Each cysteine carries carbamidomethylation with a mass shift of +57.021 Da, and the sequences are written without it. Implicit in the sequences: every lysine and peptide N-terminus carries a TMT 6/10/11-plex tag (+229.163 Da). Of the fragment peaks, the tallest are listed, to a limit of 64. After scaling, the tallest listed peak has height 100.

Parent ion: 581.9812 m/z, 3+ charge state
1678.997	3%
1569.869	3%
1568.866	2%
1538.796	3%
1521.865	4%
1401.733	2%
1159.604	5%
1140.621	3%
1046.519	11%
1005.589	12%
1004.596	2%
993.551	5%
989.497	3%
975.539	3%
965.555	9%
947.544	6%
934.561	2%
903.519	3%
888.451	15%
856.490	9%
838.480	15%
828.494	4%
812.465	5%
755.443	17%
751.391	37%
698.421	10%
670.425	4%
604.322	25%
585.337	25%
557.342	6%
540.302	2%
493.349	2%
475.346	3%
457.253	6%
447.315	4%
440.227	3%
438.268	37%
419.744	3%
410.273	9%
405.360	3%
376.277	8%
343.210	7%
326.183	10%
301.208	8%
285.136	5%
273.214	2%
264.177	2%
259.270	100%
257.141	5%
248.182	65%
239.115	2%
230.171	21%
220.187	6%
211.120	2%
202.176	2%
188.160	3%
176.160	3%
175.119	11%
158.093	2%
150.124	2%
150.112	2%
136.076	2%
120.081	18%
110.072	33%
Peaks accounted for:
175.12 y1+
343.21 y3+
457.25 y4+
604.32 y5+
751.39 y6+
888.45 y7+
989.50 y8+
1046.52 y9+
1159.60 y10+
301.21 b1+
438.27 b2+
585.34 b3+
698.42 b4+
755.44 b5+
856.49 b6+
993.55 b7+
1140.62 b8+
1401.73 b10+
158.09 y1-NH3+
326.18 y3-NH3+
440.23 y4-NH3+
838.48 b6-H2O+
419.74 b6-H2O++
975.54 b7-H2O+
273.21 a1+
410.27 a2+
557.34 a3+
670.43 a4+
828.49 a6+
965.56 a7+
211.12 internal TH-CO
239.12 internal TH
257.14 internal HF-CO
285.14 internal HF
110.07 H immonium
120.08 F immonium
230.17 intact tag
Call: AHFLGTHFFNPAR, probability 99%
PTMs: only the fixed ones | Precursor error: +0.6 ppm | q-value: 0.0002

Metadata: The specimen is from Bacillus subtilis PY79. The sample: strain: PY79; material: mature spores; extract: high pH reversed-phase peptide fraction; fraction: 8. The sample was digested using trypsin. Spectrometer: Orbitrap Fusion.